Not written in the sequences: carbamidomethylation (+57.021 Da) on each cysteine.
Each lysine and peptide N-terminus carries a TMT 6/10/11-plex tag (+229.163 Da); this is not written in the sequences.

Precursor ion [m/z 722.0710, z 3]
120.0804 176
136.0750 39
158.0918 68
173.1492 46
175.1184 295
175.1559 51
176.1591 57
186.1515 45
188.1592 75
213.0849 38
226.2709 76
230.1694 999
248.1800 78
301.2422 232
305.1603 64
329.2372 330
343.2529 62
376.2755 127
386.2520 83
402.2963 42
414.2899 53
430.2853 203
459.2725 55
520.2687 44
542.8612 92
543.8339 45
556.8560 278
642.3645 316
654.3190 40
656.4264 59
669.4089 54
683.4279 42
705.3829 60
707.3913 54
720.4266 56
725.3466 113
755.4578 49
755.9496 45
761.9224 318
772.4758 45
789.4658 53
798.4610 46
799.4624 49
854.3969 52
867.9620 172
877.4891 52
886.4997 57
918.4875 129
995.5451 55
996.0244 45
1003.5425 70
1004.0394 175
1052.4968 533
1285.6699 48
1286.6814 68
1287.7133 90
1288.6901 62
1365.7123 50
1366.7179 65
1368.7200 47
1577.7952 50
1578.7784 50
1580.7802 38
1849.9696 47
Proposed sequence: VTPDLKPTEASSSAFR - 99%
Modifications: only the fixed ones; Monoisotopic mass: 2163.1941 Da; Error: -1.4 ppm; Matched intensity: 66%; Bond coverage: 11 of 15; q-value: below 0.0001; Source protein: Nuclear factor related to kappa-B-binding protein (NFRKB, Q6P4R8); Neutral mass: 2163.191 Da
Fragment assignments:
| m/z | ion |
|---|---|
| 175.1184 | y1 |
| 654.3190 | y6 |
| 854.3969 | y8 |
| 1052.4968 | y10 |
| 705.3829 | y11++ |
| 761.9224 | y12++ |
| 867.9620 | y14++ |
| 918.4875 | y15++ |
| 329.2372 | b1 |
| 430.2853 | b2 |
| 642.3645 | b4 |
| 556.8560 | b6++ |
| 720.4266 | b9++ |
| 755.9496 | b10++ |
| 799.4624 | b11++ |
| 886.4997 | b13++ |
| 995.5451 | b15++ |
| 158.0918 | y1-NH3 |
| 305.1603 | y2-NH3 |
| 877.4891 | b13-H2O++ |
| 301.2422 | a1 |
| 213.0849 | int PD |
| 683.4279 | int PDLK |
| 120.0804 | imm(F) |
| 230.1694 | cleaved tag |

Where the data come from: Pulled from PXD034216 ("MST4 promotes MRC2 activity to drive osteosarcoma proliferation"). Sample: Homo sapiens. Sample conditions: strain: SaOS-2; material: osteosarcoma cells; tmt mix: MST4 overexpression and empty vector control, three replicates each. Protease used: trypsin. The fragmentation method was HCD, and the measurements were made on Orbitrap Fusion.